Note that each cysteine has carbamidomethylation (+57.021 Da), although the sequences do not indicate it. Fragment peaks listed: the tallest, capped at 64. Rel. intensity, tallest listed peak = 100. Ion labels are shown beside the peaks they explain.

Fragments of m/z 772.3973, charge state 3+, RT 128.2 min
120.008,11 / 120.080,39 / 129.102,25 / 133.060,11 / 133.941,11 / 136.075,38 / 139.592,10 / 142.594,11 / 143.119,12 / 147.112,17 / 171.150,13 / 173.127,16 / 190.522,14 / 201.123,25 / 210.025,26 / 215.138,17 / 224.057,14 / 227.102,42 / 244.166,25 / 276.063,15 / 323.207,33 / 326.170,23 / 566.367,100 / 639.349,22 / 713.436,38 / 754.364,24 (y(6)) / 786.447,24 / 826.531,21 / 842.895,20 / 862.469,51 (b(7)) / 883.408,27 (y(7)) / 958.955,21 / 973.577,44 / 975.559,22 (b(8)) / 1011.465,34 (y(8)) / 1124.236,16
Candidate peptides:
- IR(+6)ELESQISELQEDLESER(+6), 0.90
Mods: a heavy SILAC label on R2 and a heavy SILAC label on R19 | Elemental formula: C83[13C]12H159N27O39 | Monoisotopic mass: 2314.1691 Da | Matched intensity: 17% | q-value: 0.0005 | Protein match: Myosin-9 (MYH9, P35579) | Location: 1106-1124 | Taxon: Homo sapiens | Order taken from the database: I1-Q7, S9-L11, D14-R19

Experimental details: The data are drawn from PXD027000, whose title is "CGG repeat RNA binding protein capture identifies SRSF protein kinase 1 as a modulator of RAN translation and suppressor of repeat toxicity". Species of origin: Homo sapiens. Sample details: strain: HEK293T; material: cells; extract: FLAG pull-down of PP7-tagged RNA. Proteolysis: trypsin. Note that the data were acquired on Orbitrap Fusion with HCD fragmentation.